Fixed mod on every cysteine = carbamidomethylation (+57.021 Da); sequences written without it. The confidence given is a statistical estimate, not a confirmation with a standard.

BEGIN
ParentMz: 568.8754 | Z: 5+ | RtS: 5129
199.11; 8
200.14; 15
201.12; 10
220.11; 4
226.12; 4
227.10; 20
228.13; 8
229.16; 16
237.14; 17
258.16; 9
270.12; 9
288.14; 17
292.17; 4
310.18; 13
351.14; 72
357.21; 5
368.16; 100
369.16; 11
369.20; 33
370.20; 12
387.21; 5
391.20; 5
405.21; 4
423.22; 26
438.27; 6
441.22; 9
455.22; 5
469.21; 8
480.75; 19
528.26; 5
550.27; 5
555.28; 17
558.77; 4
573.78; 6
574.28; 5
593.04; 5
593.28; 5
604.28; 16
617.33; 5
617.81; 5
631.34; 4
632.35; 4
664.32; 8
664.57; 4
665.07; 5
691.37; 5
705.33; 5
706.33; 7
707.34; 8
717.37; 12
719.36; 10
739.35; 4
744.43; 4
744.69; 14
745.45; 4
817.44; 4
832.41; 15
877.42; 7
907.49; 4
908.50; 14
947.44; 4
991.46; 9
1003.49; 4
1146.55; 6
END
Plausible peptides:
- GEWVHPEIDNPEYKADDKLYMYK (0.99)
Calculated mass: 2839.3163 Da
Share of listed intensity explained: 27%
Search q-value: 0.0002
Protein: Calreticulin (NEMVEDRAFT_v1g61368, A7RK57)
Labelled peaks: 292.17: y2-H2O | 310.18: y2 | 357.21: int(DKL) | 423.22: int(WVH) | 441.22: y3 | 455.22: int(PEID) | 480.75: y7^2+ | 555.28: y13^3+ | 573.78: y9^2+ | 604.28: y4 | 706.33: b6 | 717.37: y5 | 719.36: y11^2+ | 744.69: y18^3+ | 832.41: y13^2+ | 1003.49: y16^2+ | 1146.55: y9

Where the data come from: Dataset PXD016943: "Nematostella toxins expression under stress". The sample comes from Nematostella vectensis. Experimental condition: material: whole polyps (3 females pooled); strain: North Carolina population; treatment: control (20 °C, normal conditions). Peptides were produced with trypsin as the protease. Instrument: Q Exactive, HCD.